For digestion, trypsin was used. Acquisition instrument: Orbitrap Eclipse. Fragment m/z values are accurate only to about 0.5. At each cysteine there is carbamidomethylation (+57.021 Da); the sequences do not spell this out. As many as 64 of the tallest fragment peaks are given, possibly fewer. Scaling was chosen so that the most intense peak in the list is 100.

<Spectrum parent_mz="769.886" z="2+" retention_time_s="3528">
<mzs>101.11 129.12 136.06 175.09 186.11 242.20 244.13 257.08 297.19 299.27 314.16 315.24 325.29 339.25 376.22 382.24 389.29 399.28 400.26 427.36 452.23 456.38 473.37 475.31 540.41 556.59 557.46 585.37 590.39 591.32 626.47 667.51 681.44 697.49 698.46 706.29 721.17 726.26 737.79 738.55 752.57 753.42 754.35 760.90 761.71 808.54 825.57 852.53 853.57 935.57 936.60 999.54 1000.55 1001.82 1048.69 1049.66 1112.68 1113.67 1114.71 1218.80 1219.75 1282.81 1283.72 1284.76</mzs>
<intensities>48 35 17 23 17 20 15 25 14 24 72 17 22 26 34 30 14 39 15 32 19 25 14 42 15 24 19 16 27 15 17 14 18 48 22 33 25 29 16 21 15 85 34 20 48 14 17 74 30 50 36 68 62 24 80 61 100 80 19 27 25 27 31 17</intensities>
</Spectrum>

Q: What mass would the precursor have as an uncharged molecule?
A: By the relation M = (m/z − 1.00728) × 2, M is 1537.757 Da.

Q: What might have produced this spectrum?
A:
* GAQGIIM[+15.9949]VYDVSNR 0.99

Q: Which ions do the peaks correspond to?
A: y1 175.09, y3 376.22, y4 475.31, y5 590.39, y6 753.42, y7 852.53, y8 999.54, y9 1112.68, y11 1282.81, b2 129.12, b3 257.08, b4 314.16, b5 427.36, b6 540.41, b4-17 297.19, a2 101.11, a5 399.28, parent-18^2 760.90, immonium Y 136.06, y6 M+1 754.35, y7 M+1 853.57, y9 M+1 1113.67

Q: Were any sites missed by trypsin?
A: The peptide contains none.